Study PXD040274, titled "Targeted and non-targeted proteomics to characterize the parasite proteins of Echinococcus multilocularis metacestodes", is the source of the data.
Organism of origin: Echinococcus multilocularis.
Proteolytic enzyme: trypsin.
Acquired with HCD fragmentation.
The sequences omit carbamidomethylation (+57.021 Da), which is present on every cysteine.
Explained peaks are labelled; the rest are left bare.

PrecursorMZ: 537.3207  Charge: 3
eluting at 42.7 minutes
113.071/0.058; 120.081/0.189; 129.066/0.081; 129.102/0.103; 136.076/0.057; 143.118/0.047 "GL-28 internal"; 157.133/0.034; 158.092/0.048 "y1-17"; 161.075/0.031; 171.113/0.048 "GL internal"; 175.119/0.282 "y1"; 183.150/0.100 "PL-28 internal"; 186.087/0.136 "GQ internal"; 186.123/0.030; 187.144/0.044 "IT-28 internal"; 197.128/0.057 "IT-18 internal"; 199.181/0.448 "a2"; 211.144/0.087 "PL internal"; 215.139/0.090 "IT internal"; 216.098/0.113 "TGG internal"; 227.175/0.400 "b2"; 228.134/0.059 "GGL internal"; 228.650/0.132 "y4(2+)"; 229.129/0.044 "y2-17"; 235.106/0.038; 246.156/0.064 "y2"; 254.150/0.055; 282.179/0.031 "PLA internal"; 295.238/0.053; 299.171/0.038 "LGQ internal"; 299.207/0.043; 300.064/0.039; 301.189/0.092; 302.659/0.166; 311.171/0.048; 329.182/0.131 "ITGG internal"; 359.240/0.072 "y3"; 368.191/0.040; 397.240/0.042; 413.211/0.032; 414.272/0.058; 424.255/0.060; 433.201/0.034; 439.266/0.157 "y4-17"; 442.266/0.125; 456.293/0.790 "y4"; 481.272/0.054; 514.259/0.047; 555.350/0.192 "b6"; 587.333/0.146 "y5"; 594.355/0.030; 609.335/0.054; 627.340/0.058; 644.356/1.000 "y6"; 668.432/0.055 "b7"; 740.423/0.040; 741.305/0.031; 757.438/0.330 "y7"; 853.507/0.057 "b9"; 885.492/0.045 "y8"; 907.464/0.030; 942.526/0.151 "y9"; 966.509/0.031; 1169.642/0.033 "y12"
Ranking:
1. ILITGGLGQLGMPLAR (firm)
Matched intensity: 74%
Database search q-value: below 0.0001
Protein match: L-threonine 3-dehydrogenase, mitochondrial (EmuJ_000511900, A0A068Y017)
Residues: 44-59
Species: Echinococcus multilocularis
Observed mass: 1608.940 Da
Stretches of unproven order: I3-T4